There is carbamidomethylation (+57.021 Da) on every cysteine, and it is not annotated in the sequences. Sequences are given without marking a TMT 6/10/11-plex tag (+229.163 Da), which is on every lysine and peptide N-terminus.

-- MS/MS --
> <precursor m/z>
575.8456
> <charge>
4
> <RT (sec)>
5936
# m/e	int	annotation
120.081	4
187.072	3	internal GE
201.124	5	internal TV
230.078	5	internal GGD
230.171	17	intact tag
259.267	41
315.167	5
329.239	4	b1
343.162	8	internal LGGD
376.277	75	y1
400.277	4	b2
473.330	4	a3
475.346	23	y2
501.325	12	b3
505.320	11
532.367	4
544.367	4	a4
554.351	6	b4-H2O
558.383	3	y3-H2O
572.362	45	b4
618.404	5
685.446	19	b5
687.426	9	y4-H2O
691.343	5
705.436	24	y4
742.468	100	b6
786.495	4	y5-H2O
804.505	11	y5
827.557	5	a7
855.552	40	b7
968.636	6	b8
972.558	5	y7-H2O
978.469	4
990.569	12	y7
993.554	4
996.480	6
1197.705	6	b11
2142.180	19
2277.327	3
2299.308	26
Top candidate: VATAIGLLGGDIGEVETVK
Confidence in the match: 90%
Modified residues: only the fixed ones | Theoretical neutral mass: 2299.3405 Da | Mass error: +5.6 ppm | Cleavages seen: 14 of 18 | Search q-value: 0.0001 | Source protein: NAD-dependent malic enzyme 1 (mleA, P54572) | Residues: 24-42

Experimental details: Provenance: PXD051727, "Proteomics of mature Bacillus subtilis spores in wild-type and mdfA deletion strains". Taxonomy: Bacillus subtilis PY79. Recorded for this sample: strain: PY79; material: mature spores; extract: high pH reversed-phase peptide fraction; fraction: 5. enzyme=trypsin. The peptides were measured on Orbitrap Fusion.